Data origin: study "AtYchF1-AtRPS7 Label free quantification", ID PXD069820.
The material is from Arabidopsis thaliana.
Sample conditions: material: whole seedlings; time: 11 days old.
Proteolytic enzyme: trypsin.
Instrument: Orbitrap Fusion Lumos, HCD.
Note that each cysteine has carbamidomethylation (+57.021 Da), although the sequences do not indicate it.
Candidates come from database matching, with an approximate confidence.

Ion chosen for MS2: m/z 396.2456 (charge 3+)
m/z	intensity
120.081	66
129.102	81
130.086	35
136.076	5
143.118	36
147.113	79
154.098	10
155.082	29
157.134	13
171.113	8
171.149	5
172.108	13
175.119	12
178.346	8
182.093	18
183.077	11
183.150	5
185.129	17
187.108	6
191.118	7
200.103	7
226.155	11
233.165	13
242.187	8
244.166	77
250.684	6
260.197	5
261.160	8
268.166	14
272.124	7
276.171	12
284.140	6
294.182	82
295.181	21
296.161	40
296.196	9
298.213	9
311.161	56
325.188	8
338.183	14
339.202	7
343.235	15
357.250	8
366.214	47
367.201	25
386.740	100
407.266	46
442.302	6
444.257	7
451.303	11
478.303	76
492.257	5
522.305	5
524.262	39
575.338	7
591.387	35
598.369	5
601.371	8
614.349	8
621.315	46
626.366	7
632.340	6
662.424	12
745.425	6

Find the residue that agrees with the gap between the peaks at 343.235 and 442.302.
Difference 99.067, in line with valine (V) (residue mass 99.068).

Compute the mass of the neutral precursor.
It comes to 1185.715 Da, via (m/z − 1.00728) × 3.

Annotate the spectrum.
147.113 (y1) | 244.166 (y2) | 343.235 (y3) | 442.302 (y4) | 614.349 (y6) | 242.187 (b2) | 745.425 (b7) | 129.102 (y1-H2O) | 130.086 (y1-NH3) | 226.155 (y2-H2O) | 272.124 (GDV internal) | 296.196 (VVP internal) | 120.081 (immonium F)

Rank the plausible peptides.
IKIFAGDVVPK (0.99)
Further peaks fit a co-eluting peptide: QALALFK, 2+, precursor 395.74. Ions: 200.103 (b2) | 294.182 (y2) | 407.266 (y3) | 478.303 (y4) | 591.387 (y5) | 662.424 (y6)